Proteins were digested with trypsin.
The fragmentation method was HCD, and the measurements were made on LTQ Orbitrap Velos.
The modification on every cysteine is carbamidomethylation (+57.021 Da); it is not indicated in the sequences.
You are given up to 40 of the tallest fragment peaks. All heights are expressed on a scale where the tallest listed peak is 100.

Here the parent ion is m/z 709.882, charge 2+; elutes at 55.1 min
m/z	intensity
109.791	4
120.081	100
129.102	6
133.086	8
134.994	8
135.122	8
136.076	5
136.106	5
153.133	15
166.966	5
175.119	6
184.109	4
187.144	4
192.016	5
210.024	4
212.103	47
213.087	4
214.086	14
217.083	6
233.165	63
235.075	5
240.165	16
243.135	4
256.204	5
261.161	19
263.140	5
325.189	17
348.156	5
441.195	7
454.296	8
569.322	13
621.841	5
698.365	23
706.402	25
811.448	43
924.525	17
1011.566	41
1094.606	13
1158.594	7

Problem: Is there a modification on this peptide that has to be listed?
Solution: Yes. Present: oxidation on M3 and a heavy SILAC label on K12.

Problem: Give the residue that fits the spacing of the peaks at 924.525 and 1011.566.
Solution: The separation is 87.041, consistent with serine (S) at residue mass 87.032.

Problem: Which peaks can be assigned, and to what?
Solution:
153.133 → y1 +K(+6)
240.165 → y2 +S
454.296 → y4 +TL
569.322 → y5 +D
698.365 → y6 +E
811.448 → y7 +L
924.525 → y8 +L
1011.566 → y9 +S
1158.594 → y10 +M(ox)
261.161 → b2 +LF
135.122 → y1-H2O
136.106 → y1-NH3
1094.606 → y10-CH4SO
233.165 → a2
217.083 → internal-DT
235.075 → internal-M(ox)S
243.135 → internal-LE
348.156 → internal-M(ox)SL
120.081 → immonium F

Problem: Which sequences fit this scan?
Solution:
1. LFM(ox)SLLEDTLSK(+6), high, 99%

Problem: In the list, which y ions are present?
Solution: y1, y2, y4, y5, y6, y7, y8, y9 and y10.

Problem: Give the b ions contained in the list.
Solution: b2.

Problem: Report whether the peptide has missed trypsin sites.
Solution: Missed cleavages: none.

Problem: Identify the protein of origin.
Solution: Ubiquitin carboxyl-terminal hydrolase 48 (Usp48, Q3V0C5), residues 188 to 199.